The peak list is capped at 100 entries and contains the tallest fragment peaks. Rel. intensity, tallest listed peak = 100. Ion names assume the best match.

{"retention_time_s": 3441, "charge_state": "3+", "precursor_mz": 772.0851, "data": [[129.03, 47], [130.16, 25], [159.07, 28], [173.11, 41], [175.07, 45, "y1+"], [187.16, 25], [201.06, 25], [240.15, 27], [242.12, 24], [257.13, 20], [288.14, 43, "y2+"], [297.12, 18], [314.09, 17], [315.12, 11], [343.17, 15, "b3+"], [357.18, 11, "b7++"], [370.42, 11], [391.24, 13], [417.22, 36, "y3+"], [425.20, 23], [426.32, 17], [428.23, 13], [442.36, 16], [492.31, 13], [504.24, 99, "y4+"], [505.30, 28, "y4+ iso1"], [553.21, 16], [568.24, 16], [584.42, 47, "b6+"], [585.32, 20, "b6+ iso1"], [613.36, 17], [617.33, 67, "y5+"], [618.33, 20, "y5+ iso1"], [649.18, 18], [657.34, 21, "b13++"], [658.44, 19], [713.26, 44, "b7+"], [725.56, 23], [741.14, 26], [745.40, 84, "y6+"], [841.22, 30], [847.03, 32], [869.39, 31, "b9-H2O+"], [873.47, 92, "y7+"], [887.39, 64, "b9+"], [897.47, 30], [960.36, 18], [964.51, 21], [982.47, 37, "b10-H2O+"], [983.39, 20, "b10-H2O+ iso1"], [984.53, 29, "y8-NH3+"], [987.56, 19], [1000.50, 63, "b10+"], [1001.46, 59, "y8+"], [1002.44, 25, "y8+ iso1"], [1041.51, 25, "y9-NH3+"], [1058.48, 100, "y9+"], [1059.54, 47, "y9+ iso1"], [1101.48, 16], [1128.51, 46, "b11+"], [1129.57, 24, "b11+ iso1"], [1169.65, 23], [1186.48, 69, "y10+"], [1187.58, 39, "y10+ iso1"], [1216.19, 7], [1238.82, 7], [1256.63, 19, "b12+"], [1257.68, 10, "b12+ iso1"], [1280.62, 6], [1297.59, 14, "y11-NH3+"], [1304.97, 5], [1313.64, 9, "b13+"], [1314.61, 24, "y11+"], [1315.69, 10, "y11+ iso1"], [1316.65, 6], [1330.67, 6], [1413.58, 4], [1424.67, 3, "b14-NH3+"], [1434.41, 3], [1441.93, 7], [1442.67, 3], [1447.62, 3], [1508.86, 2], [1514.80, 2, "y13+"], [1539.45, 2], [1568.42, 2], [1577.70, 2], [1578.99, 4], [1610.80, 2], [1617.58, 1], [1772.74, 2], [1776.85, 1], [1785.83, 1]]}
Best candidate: KTLAGLESSIQQGQQQLSELR
Confidence: tentative
Close rivals: KTIAGLESSIQQGQQQLSELR, tentative

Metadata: Digestion: trypsin. Fragment spectra were generated by HCD and measured on Orbitrap Fusion. Fragment masses are of low resolution, good to about 0.5 m/z.